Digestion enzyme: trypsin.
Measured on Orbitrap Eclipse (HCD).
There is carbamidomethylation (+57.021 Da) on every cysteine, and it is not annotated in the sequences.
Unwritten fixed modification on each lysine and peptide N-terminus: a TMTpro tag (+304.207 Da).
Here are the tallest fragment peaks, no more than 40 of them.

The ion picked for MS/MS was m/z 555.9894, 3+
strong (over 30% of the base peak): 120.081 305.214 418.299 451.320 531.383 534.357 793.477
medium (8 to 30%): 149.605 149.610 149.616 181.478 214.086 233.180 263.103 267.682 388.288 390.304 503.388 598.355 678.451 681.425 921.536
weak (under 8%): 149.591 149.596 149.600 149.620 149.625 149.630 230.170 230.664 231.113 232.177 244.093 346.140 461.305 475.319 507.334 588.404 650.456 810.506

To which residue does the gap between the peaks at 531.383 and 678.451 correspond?
The gap amounts to 147.068; the matching residue is phenylalanine (F) at residue mass 147.068.

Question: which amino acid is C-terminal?
K (lysine).

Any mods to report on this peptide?
Yes, list oxidation on M7.

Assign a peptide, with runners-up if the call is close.
LLFDQFM(ox)K [99%]

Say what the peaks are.
120.081 immonium F, 244.093 DQ internal, 263.103 FD internal, 305.214 tag ion, 390.304 a1, 418.299 b1, 451.320 y1, 503.388 a2, 531.383 b2, 534.357 y2-CH4SO, 598.355 y2, 650.456 a3, 678.451 b3, 681.425 y3-CH4SO, 793.477 b4, 921.536 b5

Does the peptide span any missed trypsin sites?
Missed sites: 0.

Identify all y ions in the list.
y1 and y2.

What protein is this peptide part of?
Acyl-coenzyme A thioesterase THEM4 (THEM4, Q5T1C6, Homo sapiens), residues 59 to 66; number of other genes with the same peptide: 1.

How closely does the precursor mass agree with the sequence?
Taking 555.9892 as the calculated m/z, the error equals +0.4 ppm.